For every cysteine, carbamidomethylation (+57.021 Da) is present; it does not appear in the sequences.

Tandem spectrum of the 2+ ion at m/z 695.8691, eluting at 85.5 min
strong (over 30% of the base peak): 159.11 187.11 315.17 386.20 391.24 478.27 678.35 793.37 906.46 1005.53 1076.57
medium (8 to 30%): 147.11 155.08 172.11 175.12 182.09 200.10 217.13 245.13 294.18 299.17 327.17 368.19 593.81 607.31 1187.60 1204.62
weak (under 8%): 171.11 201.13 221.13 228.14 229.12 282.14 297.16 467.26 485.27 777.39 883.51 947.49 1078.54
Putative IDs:
1. SVQAVIDAESPFK (90%)
Modifications: none
Formula: C62H99N15O21
Precursor error: +6.9 ppm
Bond coverage: 11 of 12
Source protein: Ubiquitin carboxyl-terminal hydrolase (A0A8R2AHL9)
Species: Bombyx mori
Measured neutral mass: 1389.724 Da
Stretches of unproven order: S1-V2
Matched peaks:
ion	m/z
y1	147.11
a2	159.11
int. AV	171.11
int. QA-CO	172.11
b2	187.11
int. QA	200.10
int. PF-CO	217.13
int. VQ	228.14
int. PF	245.13
y2	294.18
b3-H2O	297.16
int. VQA	299.17
b3	315.17
b4-H2O	368.19
b4	386.20
y3	391.24
b5-H2O	467.26
y4	478.27
b5	485.27
y11-H2O^2+	593.81
y5	607.31
y6	678.35
y7	793.37
y8	906.46
y9	1005.53
y10	1076.57
y11-NH3	1187.60
y11	1204.62

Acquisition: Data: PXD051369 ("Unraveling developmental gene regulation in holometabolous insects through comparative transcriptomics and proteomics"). Sample: Bombyx mori. The sample: material: whole animal; time: pupa, day 3 post-pupation; stage: pupa. Digested with trypsin. Fragmentation by HCD; spectra measured on Orbitrap Exploris 480.